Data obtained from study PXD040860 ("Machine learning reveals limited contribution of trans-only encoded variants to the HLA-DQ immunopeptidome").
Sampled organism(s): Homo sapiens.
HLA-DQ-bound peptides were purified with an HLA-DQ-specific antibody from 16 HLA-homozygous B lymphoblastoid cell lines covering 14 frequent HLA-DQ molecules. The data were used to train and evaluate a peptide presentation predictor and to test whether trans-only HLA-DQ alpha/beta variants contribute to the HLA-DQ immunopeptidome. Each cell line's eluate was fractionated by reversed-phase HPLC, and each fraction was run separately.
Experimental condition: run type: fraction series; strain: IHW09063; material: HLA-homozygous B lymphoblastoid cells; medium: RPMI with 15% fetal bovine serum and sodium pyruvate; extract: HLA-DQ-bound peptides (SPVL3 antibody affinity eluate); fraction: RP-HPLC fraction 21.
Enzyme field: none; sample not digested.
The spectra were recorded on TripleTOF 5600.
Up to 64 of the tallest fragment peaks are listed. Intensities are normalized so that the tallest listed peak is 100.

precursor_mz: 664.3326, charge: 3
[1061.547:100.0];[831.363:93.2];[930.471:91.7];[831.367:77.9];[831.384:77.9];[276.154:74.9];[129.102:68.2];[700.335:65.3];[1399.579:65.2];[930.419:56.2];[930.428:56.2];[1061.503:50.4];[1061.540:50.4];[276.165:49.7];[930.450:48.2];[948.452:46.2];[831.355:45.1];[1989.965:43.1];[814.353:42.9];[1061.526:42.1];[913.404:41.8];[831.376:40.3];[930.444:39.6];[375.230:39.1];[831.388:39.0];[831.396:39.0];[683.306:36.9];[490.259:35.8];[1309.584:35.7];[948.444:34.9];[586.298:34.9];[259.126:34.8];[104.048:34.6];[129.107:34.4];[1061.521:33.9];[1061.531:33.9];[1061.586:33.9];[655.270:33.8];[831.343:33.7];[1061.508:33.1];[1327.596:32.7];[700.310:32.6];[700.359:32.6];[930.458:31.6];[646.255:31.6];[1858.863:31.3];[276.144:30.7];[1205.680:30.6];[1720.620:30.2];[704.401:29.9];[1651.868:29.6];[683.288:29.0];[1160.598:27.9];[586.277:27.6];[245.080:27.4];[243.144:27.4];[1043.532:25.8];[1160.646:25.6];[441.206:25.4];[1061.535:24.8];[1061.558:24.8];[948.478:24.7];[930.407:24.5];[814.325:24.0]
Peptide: NKVDENMVIDETLDVKE (prob. 99%)
Molecular formula: C83H139N21O33S
Calculated monoisotopic mass: 1989.9565 Da
Mass error: +9.8 ppm
Matched intensity: 33%
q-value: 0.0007
From protein: Amyloid beta precursor like protein 2 (APLP2, Q06481)
Location: 647-663
Organism: Homo sapiens
Order not fixed by the main ion series: N1-K2, V3-E5, D10-E11, T12-L13, K16-E17
Peak identities:
b(2): 243.144
y(2)-NH3: 259.126
y(2): 276.154
y(3): 375.230
y(4): 490.259
b(5): 586.277
y(5)-NH3: 586.298
b(6)-NH3: 683.306
b(6): 700.335
y(6): 704.401
b(7)-NH3: 814.353
b(7): 831.367
b(8)-NH3: 913.404
b(8): 930.428
y(8)-H2O: 930.444
y(16)-NH3++: 930.450
y(8): 948.452
b(9): 1043.532
y(9): 1061.535
y(10): 1160.598
y(16)-H2O: 1858.863